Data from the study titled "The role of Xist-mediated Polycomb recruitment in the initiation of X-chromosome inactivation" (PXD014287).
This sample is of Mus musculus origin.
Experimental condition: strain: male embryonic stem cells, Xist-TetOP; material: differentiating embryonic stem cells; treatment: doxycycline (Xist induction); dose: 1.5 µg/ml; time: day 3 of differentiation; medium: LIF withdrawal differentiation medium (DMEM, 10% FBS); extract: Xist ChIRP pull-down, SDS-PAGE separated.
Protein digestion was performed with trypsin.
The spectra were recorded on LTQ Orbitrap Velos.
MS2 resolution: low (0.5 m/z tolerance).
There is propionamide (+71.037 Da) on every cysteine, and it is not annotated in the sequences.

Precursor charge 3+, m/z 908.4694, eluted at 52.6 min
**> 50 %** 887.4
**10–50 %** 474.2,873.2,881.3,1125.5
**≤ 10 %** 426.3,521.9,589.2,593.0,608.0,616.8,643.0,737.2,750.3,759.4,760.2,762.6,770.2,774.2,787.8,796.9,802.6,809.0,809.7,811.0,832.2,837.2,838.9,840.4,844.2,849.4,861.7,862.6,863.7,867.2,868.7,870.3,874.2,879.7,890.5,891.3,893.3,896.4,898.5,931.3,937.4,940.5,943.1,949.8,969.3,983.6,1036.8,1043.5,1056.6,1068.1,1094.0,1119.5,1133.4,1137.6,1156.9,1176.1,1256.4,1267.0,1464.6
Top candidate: VQAERPDTM(ox)LGVVCGALHVADVSLR
Confidence: 90%
PTMs: oxidation on M9
Monoisotopic mass: 2722.3895 Da
Mass error: -1.1 ppm
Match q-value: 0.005
Protein: Acetyl-CoA carboxylase 1 (Acaca, Q5SWU9)
Position in protein: 620-644
Protein's organism: Mus musculus
Order taken from the database: V1-M9, L10-G11, V12-C14, G15-L17, V19-A20, V22-R25
Explained peaks: 1125.5 (b21^2), 474.2 (y4), 759.4 (y7), 608.0 (b11^2), 840.4 (y16^2), 1137.6 (y11), 589.2 (y5), 1068.1 (b20^2), 896.4 (y8)